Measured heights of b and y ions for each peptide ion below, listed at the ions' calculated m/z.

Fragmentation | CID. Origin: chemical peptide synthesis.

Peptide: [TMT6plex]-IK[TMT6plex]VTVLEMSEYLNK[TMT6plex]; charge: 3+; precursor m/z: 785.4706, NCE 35
(343.254 22) [b1]|(376.276 39) [y1]|(450.818 6) [b4++]|(490.319 44) [y2]|(500.352 22) [b5++]
(557.294 28) [y7++]|(603.403 39) [y3]|(621.415 89) [b7++]|(686.936 61) [b8++]|(730.452 67) [b9++]
(766.466 100) [y4]|(794.973 50) [b10++]|(799.581 11) [b3]|(827.950 11) [y12++]|(876.505 100) [b11++]
(895.509 17) [y5]|(933.047 72) [b12++]|(982.541 22) [y6]|(990.068 28) [b13++]|(999.697 17) [b5]
(1112.781 6) [b6]|(1113.581 11) [y7]|(1241.823 6) [b7]|(1242.624 11) [y8]

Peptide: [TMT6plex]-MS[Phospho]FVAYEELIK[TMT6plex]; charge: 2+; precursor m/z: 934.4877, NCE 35
(361.211 17) [b1]|(376.276 54) [y1]|(430.768 8) [y5++]|(489.360 23) [y2]|(528.209 9) [b2]
(602.444 36) [y3]|(675.277 6) [b3]|(731.486 37) [y4]|(774.346 52) [b4]|(845.383 33) [b5]
(860.529 33) [y5]|(1008.446 18) [b6]|(1023.592 60) [y6]|(1094.630 100) [y7]|(1137.489 15) [b7]
(1193.698 45) [y8]|(1266.531 14) [b8]|(1340.766 73) [y9]|(1379.616 14) [b9]|(1492.700 24) [b10]
(1507.765 6) [y10]

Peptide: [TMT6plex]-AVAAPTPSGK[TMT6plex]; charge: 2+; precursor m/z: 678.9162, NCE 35
(301.207 15) [b1]|(376.276 13) [y1]|(400.276 29) [b2]|(433.297 5) [y2]|(443.763 4) [y7++]
(471.313 42) [b3]|(479.282 2) [y8++]|(520.329 3) [y3]|(528.816 1) [y9++]|(542.350 80) [b4]
(617.382 33) [y4]|(639.403 5) [b5]|(718.430 4) [y5]|(740.450 14) [b6]|(815.482 100) [y6]
(886.520 27) [y7]|(924.535 2) [b8]|(957.557 28) [y8]|(981.557 4) [b9]|(1056.625 11) [y9]